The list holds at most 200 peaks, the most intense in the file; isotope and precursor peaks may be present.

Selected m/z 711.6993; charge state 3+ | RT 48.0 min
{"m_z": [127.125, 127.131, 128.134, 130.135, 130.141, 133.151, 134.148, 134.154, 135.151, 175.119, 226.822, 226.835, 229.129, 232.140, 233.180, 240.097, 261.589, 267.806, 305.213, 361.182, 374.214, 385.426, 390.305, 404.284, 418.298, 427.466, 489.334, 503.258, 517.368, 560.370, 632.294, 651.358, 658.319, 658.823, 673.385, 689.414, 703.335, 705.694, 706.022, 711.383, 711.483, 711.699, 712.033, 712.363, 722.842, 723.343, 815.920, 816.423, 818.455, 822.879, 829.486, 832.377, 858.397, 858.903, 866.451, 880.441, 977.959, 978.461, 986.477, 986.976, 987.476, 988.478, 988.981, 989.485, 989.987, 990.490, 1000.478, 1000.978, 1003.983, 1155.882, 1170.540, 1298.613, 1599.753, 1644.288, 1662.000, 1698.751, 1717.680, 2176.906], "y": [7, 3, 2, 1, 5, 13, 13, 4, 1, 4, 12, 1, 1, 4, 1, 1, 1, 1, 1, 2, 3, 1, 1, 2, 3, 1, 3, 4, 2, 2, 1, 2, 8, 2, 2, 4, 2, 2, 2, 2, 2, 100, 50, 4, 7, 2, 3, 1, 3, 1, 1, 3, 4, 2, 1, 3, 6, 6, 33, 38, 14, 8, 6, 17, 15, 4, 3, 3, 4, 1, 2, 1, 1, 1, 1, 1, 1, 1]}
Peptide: (+304.21)-LAAEEQAQREAEEQAR
Match probability: 0.99
Mods: a TMTpro tag on the N-terminus
Formula: C81[13C]7H146N26[15N]2O33
Theoretical neutral mass: 2132.0783 Da
Mass error: -1.0 ppm
Share of listed intensity explained: 58%
Observed mass: 2132.076 Da
Labelled peaks:
711.699 p+++
712.033 p+++ isotope
134.148 tag reporter
133.151 tag reporter
658.319 y11++
127.125 tag reporter
722.842 y12++
130.141 tag reporter
134.154 tag reporter
689.414 b4
175.119 y1
503.258 y4
858.397 y15++
712.363 p+++ 2nd isotope
127.131 tag reporter
818.455 b5
418.298 b1
374.214 y3
815.920 b12++
489.334 b2
832.377 y7
880.441 b13++
560.370 b3
703.335 y6
705.694 p-H2O+++
723.343 y12++ isotope
651.358 b9++
658.823 y11++ isotope
128.134 tag reporter
1170.540 y10-NH3
858.903 y15++ isotope
390.305 a1
816.423 b12++ isotope
130.135 tag reporter
135.151 tag reporter
822.879 y14++
305.213 tag ion
632.294 y5
229.129 y2-NH3
1298.613 y11-NH3
1698.751 y15-NH3

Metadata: The peptides come from proteins digested with trypsin. Mass spectrometer: Orbitrap Fusion Lumos.